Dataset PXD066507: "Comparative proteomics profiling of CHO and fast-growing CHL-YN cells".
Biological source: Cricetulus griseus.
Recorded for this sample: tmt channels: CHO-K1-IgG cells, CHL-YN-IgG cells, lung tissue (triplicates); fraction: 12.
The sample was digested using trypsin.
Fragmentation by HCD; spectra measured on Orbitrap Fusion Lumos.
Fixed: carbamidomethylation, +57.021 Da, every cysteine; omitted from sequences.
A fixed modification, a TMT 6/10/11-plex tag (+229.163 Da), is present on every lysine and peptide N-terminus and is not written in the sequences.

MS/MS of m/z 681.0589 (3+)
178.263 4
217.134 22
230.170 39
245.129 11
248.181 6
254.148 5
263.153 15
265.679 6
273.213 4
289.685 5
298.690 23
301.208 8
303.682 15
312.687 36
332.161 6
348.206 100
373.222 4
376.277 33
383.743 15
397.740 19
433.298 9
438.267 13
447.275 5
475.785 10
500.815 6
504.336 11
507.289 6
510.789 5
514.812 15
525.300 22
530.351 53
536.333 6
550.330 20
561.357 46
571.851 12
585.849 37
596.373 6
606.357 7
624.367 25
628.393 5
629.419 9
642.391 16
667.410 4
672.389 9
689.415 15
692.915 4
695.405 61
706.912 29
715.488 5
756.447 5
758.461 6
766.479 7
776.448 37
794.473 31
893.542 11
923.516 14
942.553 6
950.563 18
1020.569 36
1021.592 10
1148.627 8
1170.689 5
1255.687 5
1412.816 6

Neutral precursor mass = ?
(m/z − 1.00728) × 3 = 2040.155 Da.

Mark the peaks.
y1 376.277
y2 504.336
y3 561.357
y4 689.415
y5 776.448
y6 923.516
y7 1020.569
y7^2+ 510.789
y9 1148.627
b1 301.208
b2 438.267
b3 525.300
b3^2+ 263.153
b4 624.367
b4^2+ 312.687
b5 695.405
b5^2+ 348.206
b6 794.473
b6^2+ 397.740
b7 893.542
b7^2+ 447.275
b8 950.563
b8^2+ 475.785
b9 1021.592
y4-NH3 672.389
b3-H2O 507.289
b3-H2O^2+ 254.148
b4-H2O 606.357
b4-H2O^2+ 303.682
a1 273.213
a4 596.373
a5 667.410
a6 766.479
int PF-CO 217.134
int PF 245.129
int PFS 332.161
intact tag 230.170

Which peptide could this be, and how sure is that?
AHSVAVVGAPFSQGQK
Est. probability: 99%

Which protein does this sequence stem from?
Arginase (Arg2, A0A061I0U3), residues 23 to 38.